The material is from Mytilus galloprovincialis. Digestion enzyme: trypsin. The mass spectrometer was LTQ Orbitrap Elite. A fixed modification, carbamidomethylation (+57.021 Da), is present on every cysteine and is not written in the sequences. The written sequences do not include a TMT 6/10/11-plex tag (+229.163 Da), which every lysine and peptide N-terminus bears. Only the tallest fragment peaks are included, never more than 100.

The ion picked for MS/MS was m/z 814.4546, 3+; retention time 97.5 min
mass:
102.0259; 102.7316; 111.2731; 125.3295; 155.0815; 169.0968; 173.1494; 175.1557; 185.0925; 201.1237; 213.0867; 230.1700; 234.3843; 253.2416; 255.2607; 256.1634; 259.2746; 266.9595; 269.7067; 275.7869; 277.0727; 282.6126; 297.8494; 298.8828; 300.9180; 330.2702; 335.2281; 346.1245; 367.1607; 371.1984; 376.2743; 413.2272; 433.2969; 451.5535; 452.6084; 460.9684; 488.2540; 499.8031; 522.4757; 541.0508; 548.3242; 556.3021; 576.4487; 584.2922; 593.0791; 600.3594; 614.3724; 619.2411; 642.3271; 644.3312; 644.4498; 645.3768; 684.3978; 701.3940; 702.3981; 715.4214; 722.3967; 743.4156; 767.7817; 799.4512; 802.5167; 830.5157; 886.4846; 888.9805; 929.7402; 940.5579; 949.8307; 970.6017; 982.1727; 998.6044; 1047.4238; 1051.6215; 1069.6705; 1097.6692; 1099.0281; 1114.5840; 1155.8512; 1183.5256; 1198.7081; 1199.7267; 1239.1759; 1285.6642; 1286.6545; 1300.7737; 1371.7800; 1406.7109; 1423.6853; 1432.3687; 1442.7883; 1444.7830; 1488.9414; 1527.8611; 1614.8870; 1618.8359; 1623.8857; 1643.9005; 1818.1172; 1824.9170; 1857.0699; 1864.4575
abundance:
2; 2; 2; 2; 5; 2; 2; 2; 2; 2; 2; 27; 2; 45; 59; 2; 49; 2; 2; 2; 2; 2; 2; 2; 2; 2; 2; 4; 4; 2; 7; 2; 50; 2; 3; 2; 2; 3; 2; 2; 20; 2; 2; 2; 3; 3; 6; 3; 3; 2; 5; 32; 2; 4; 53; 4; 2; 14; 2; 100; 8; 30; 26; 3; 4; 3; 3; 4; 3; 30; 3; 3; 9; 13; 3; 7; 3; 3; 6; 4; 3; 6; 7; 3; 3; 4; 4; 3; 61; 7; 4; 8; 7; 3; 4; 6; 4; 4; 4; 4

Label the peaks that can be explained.
155.0815 -> int PG, 169.0968 -> int PA, 185.0925 -> int SP, 201.1237 -> int VT, 213.0867 -> int PD, 230.1700 -> cleaved tag, 346.1245 -> int TED, 367.1607 -> int PGPD, 376.2743 -> y1, 433.2969 -> y2, 499.8031 -> b6 2+, 548.3242 -> y3, 644.4498 -> b2, 645.3768 -> y4, 702.3981 -> y5, 799.4512 -> y6, 802.5167 -> a4, 830.5157 -> b4, 886.4846 -> y7, 970.6017 -> a6, 998.6044 -> b6, 1069.6705 -> a7, 1097.6692 -> b7, 1114.5840 -> y9, 1198.7081 -> b8, 1442.7883 -> b10

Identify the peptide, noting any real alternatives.
GKGEPAVTEDLSPGPDGK
Confidence in the match: 99%